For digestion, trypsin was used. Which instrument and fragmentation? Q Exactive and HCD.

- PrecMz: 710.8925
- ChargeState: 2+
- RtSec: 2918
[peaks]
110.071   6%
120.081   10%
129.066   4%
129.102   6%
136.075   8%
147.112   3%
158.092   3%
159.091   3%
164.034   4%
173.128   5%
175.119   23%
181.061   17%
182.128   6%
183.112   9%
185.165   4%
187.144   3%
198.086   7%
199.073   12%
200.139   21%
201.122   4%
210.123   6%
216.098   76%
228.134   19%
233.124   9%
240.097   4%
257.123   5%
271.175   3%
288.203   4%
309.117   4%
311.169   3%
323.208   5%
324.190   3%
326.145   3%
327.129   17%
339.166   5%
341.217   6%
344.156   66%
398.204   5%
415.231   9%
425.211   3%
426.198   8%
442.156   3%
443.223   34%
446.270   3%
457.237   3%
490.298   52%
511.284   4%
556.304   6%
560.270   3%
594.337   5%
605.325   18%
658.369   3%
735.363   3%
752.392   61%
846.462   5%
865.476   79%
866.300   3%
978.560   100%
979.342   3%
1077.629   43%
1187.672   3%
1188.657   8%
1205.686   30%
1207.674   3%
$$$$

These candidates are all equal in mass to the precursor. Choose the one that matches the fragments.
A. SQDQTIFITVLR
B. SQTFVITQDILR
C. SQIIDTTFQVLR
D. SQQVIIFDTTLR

Answer: D, SQQVIIFDTTLR. Counting the matched b and y ions gives 4 for A, 4 for B, 4 for C and 13 for D.

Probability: 0.99
Annotation:
120.081  F immonium
158.092  y1-NH3
175.119  y1
198.086  b2-H2O
199.073  b2-NH3
200.139  int(QV-CO)
216.098  b2
228.134  int(QV)
257.123  int(QQ)
271.175  y2-NH3
288.203  y2
326.145  b3-H2O
327.129  b3-NH3
341.217  int(QVI)
344.156  b3
415.231  a4
425.211  b4-H2O
426.198  b4-NH3
443.223  b4
490.298  y4
556.304  b5
594.337  y10-H2O^2
605.325  y5
658.369  y11-H2O^2
735.363  y6-NH3
752.392  y6
865.476  y7
978.560  y8
1077.629  y9
1187.672  y10-H2O
1188.657  y10-NH3
1205.686  y10